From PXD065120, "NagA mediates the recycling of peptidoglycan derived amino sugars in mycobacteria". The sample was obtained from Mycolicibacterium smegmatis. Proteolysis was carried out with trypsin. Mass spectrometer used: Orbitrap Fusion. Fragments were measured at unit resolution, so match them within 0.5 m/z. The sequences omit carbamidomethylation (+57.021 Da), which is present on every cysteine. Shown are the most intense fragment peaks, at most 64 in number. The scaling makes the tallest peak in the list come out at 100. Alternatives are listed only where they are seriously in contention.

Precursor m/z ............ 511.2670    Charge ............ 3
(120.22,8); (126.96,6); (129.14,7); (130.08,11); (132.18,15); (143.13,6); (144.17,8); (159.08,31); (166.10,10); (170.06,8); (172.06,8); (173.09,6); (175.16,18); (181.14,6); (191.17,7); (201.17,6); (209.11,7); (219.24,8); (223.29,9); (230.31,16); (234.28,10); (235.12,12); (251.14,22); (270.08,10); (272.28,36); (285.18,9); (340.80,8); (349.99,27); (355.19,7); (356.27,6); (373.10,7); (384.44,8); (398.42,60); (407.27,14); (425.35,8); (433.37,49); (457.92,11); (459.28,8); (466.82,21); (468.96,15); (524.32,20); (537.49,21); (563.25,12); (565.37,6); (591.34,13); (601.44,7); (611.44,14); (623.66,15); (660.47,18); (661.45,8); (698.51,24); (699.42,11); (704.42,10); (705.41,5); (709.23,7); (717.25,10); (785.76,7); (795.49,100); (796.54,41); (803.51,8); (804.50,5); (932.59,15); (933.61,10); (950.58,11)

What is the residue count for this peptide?
A total of 14 residues.

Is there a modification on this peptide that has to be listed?
Modifications to report: none.

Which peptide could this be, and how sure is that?
NGDTVIHPPSLEPR (very high, 99%)

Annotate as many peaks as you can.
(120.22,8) [unknown]; (126.96,6) [unknown]; (129.14,7) [unknown]; (130.08,11) [unknown]; (132.18,15) [unknown]; (143.13,6) [unknown]; (144.17,8) [a2]; (159.08,31) [unknown]; (166.10,10) [unknown]; (170.06,8) [unknown]; (172.06,8) [b2]; (173.09,6) [unknown]; (175.16,18) [y1]; (181.14,6) [unknown]; (191.17,7) [unknown]; (201.17,6) [y3++]; (209.11,7) [unknown]; (219.24,8) [unknown]; (223.29,9) [unknown]; (230.31,16) [unknown]; (234.28,10) [unknown]; (235.12,12) [unknown]; (251.14,22) [unknown]; (270.08,10) [b3-NH3]; (272.28,36) [y2]; (285.18,9) [unknown]; (340.80,8) [unknown]; (349.99,27) [y6++]; (355.19,7) [unknown]; (356.27,6) [unknown]; (373.10,7) [unknown]; (384.44,8) [unknown]; (398.42,60) [y7++]; (407.27,14) [unknown]; (425.35,8) [unknown]; (433.37,49) [unknown]; (457.92,11) [unknown]; (459.28,8) [a5]; (466.82,21) [unknown]; (468.96,15) [unknown]; (524.32,20) [unknown]; (537.49,21) [unknown]; (563.25,12) [unknown]; (565.37,6) [unknown]; (591.34,13) [unknown]; (601.44,7) [y5]; (611.44,14) [unknown]; (623.66,15) [y11++]; (660.47,18) [unknown]; (661.45,8) [unknown]; (698.51,24) [y6]; (699.42,11) [y6 isotope]; (704.42,10) [unknown]; (705.41,5) [unknown]; (709.23,7) [unknown]; (717.25,10) [unknown]; (785.76,7) [unknown]; (795.49,100) [y7]; (796.54,41) [y7 isotope]; (803.51,8) [unknown]; (804.50,5) [unknown]; (932.59,15) [y8]; (933.61,10) [y8 isotope]; (950.58,11) [unknown]

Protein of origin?
Valine--tRNA ligase (valS, I7G5N8), residues 387 to 400.

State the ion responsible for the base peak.
The peak at m/z 795.49 comes from y7, that is, the last 7 residues (PPSLEPR), charge 1+.

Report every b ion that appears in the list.
b2.